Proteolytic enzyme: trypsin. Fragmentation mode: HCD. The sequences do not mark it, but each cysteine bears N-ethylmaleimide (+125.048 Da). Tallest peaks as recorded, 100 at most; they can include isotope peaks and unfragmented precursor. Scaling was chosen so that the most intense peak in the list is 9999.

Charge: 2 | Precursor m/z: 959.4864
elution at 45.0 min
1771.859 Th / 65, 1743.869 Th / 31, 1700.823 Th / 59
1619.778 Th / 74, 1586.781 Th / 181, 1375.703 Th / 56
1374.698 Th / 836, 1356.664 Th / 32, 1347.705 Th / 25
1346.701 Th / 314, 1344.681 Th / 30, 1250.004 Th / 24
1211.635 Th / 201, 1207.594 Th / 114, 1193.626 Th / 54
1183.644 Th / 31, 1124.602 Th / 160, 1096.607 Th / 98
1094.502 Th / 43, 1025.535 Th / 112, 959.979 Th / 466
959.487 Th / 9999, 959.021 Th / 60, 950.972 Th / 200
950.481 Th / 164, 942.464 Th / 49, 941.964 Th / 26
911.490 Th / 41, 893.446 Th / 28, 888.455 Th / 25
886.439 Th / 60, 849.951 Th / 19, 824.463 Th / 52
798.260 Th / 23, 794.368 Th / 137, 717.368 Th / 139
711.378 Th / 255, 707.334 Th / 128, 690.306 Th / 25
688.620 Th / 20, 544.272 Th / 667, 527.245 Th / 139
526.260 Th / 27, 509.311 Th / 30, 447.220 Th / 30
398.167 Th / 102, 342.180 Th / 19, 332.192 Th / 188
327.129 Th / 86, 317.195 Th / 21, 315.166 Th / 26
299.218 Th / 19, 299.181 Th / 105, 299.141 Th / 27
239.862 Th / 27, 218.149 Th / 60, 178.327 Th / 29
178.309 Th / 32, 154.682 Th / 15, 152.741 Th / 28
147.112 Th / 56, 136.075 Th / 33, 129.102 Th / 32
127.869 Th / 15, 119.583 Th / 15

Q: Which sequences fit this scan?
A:
1) AARPISDLSNVSYPDNAK [very strong, 99%]

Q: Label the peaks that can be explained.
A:
y1-H2O	129.102
Y immonium	136.075
y1	147.112
y2	218.149
b3	299.181
y3-NH3	315.166
internal-PDN	327.129
y3	332.192
internal-PDNA	398.167
y4	447.220
y5-H2O	526.260
y5-NH3	527.245
y5	544.272
y6-NH3	690.306
y6	707.334
b7	711.378
y7	794.368
b8	824.463
b17²⁺	886.439
y16²⁺	888.455
b9	911.490
precursor-H2O²⁺	950.481
precursor²⁺	959.487
b10	1025.535
y10	1094.502
a11	1096.607
b11	1124.602
a12	1183.644
b12-H2O	1193.626
y11	1207.594
b12	1211.635
a13	1346.701
a13 13C	1347.705
b13	1374.698
b13 13C	1375.703
b15	1586.781
y15	1619.778
b16	1700.823
a17	1743.869
b17	1771.859

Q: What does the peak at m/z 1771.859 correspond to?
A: m/z 1771.859 is due to b17, that is, the first 17 residues (AARPISDLSNVSYPDNA), charge 1+.

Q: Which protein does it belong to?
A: RHTO0S14e01486g1_1 (RHTO0S_14e01486g, A0A061BBG3, Rhodotorula toruloides), residues 938 to 955 (shared; other genes: 1).

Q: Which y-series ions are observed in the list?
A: y1, y2, y3, y4, y5, y6, y7, y10, y11, y15 and y16.